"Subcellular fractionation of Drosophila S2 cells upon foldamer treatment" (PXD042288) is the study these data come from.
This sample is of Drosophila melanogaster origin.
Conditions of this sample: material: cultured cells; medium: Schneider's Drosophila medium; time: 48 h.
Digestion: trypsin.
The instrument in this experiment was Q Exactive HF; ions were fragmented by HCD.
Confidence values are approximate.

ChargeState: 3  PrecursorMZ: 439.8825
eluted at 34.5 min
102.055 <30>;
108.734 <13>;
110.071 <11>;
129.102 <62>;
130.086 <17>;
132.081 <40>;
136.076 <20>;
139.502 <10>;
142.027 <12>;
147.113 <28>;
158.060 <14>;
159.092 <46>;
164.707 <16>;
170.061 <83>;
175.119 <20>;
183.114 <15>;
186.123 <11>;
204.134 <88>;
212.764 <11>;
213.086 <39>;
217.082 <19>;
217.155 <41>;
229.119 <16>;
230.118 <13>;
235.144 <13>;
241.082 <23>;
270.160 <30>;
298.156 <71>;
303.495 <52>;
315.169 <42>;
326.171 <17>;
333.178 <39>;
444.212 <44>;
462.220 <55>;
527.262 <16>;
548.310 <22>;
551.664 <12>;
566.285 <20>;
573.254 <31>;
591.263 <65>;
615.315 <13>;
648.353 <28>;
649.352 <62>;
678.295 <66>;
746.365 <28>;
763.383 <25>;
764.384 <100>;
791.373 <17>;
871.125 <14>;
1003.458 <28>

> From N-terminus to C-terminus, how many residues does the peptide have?
Number of residues: 11.

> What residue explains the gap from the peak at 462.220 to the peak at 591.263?
A difference of 129.043 is observed; it matches glutamate (E), residue mass 129.043.

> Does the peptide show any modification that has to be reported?
No modifications to list.

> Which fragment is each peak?
y1 +K 147.11
y2 +G 204.13
y3 +E 333.18
y4 +E 462.22
y5 +E 591.26
y6 +S 678.30
y7 +L 791.37
y9 +PD 1003.46
y10^2 +K 566.29
b4 527.26
y1-18 129.10
y1-17 130.09
y2-18 186.12
y3-18 315.17
y4-18 444.21
y5-18 573.25
b2-17 298.16
int. PD 213.09
int. SE 217.08
int. DL 229.12
int. PDL 326.17
immonium E 102.06
immonium W 159.09

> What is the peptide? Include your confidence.
- WKPDLSEEEGK (confidence 99%)

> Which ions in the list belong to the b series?
b4.